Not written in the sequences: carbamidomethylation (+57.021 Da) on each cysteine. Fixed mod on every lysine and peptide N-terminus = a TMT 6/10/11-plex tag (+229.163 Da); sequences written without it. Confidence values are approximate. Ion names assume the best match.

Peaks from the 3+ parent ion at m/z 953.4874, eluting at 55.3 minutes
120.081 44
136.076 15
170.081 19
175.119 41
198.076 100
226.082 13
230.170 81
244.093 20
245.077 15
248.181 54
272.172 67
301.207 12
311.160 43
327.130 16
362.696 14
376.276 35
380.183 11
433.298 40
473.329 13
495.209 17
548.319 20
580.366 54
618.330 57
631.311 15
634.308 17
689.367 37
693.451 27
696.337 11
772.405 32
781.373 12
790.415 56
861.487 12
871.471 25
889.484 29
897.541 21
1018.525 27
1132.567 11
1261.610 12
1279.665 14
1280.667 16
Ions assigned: y1+ at 376.276, y2+ at 433.298, y3+ at 580.366, y4+ at 693.451, y6+ at 897.541, b1+ at 301.207, b4+ at 618.330, b5+ at 689.367, b6+ at 790.415, b7+ at 889.484, b8+ at 1018.525, b9+ at 1132.567, b10+ at 1261.610, b6-H2O+ at 772.405, b7-H2O+ at 871.471, a7+ at 861.487, int(EN-H2O) at 226.082, int(EN) at 244.093, int(DE) at 245.077, imm(F) at 120.081, tag ion at 230.170
Ranked matches: {"ATTDATVENETGADEVQGFLFGK": "almost certain, 99%"}
Monoisotopic mass: 2857.4387 Da
Precursor error: +0.6 ppm
Share of listed intensity explained: 56%
Cleavages seen: 13 of 22
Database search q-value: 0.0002
Precursor neutral mass: 2857.440 Da
Residues the ladder does not order: T2-D4, T11-Q17, G18-F19

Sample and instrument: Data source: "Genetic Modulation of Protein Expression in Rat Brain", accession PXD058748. Derived from Rattus norvegicus. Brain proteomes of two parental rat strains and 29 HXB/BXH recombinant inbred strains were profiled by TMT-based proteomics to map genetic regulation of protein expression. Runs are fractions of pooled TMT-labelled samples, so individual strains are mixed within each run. The proteins had been digested by trypsin. MS2 spectra: HCD, acquired on Orbitrap Fusion.